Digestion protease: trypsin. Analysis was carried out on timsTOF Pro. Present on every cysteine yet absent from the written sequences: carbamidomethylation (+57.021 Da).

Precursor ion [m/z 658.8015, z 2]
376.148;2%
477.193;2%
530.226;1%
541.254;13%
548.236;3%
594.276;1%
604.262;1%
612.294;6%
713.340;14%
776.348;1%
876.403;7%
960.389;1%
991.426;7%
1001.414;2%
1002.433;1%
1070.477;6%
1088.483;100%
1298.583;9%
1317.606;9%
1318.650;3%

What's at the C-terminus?
Residue: lysine (K).

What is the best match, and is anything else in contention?
1. EVPDYTAPCHK (0.99)

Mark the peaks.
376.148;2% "internal-PDY"
477.193;2% "?"
530.226;1% "?"
541.254;13% "y4"
548.236;3% "internal-PDYTA"
594.276;1% "y10^2"
604.262;1% "b5"
612.294;6% "y5"
713.340;14% "y6"
776.348;1% "b7"
876.403;7% "y7"
960.389;1% "?"
991.426;7% "y8"
1001.414;2% "?"
1002.433;1% "?"
1070.477;6% "y9-H2O"
1088.483;100% "y9"
1298.583;9% "?"
1317.606;9% "?"
1318.650;3% "?"

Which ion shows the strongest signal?
The peak at m/z 1088.483 belongs to y9, i.e. the last 9 residues (PDYTAPCHK), charge 1+.